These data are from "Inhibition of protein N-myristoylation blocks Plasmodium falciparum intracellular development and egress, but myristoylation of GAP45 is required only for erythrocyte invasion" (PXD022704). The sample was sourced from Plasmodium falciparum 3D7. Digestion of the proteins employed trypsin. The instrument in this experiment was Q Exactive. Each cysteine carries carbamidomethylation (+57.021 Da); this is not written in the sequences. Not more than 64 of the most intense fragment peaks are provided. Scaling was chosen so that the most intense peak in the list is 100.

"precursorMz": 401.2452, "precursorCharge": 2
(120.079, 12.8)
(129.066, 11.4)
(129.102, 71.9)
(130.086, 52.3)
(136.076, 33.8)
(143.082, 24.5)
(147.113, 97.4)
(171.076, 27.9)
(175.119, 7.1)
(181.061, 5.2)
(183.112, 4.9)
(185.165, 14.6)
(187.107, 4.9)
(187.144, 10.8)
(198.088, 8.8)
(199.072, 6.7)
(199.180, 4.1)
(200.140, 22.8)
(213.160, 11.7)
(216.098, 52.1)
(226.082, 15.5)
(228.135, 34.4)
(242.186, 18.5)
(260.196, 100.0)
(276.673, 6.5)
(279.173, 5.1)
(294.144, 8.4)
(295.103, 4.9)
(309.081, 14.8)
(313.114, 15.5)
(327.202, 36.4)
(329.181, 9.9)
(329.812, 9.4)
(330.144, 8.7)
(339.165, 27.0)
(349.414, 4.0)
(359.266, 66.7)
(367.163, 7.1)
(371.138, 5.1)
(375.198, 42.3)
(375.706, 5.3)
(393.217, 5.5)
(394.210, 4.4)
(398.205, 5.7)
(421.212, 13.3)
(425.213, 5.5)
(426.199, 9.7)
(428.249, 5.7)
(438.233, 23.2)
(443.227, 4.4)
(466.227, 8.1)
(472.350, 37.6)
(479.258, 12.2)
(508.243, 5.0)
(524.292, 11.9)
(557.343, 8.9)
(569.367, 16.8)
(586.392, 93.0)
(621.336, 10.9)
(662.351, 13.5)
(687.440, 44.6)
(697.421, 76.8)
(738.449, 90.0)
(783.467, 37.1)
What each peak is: 147.113 y1, 260.196 y2, 359.266 y3, 472.350 y4, 586.392 y5, 687.440 y6, 216.098 b2, 330.144 b3, 443.227 b4, 129.102 y1-H2O, 130.086 y1-NH3, 242.186 y2-H2O, 569.367 y5-NH3, 198.088 b2-H2O, 199.072 b2-NH3, 313.114 b3-NH3, 425.213 b4-H2O, 426.199 b4-NH3, 185.165 int. IV-CO, 200.140 int. NI-CO, 213.160 int. IV, 228.135 int. NI, 327.202 int. NIV, 329.181 int. TNI, 428.249 int. TNIV
ID: NTNIVLK
Est. probability: 99%
Competing matches: n/a
PTMs: none | Precursor error: +0.3 ppm | Neutral mass: 800.476 Da